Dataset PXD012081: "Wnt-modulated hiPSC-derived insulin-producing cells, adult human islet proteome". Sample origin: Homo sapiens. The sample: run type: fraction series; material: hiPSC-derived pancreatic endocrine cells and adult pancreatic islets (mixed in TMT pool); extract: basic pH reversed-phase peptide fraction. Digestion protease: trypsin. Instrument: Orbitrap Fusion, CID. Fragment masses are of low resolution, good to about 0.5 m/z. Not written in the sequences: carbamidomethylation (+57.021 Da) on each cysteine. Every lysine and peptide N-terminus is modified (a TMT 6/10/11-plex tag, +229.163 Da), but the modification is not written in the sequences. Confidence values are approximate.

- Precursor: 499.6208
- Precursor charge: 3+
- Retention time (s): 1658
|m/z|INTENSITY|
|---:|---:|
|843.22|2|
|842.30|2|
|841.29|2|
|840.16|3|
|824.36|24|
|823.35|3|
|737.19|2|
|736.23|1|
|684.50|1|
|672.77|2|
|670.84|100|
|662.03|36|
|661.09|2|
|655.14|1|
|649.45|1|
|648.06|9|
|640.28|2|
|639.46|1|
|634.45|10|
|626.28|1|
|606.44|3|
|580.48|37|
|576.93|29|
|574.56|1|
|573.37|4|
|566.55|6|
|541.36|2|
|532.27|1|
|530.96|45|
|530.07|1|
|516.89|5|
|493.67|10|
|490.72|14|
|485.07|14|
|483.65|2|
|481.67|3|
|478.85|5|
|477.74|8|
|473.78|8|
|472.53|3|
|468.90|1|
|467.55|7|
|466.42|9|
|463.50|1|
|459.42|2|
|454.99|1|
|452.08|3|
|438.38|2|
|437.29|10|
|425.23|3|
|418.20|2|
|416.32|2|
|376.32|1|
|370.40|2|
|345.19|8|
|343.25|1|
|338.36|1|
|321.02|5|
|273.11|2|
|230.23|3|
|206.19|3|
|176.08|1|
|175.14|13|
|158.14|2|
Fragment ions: 175.14 y1 +R, 437.29 y3 +VY, 490.72 y6^2+ +GKE, 541.36 y7^2+ +T, 576.93 y8^2+ +A, 345.19 b1 +D, 416.32 b2 +A, 466.42 b5^2+ +TGK, 530.96 b6^2+ +E, 580.48 b7^2+ +V, 662.03 b8^2+ +Y, 493.67 precursor-18^3+, 438.38 y3 isotope
Proposed peptides:
#1 DATGKEVYR [secure]
Formula: C60[13C]8H111N15[15N]2O20
Explained intensity: 44%
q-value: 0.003
Protein match: Glycine dehydrogenase (decarboxylating), mitochondrial (GLDC, P23378)
Species: Homo sapiens
Order taken from the database: G4-K5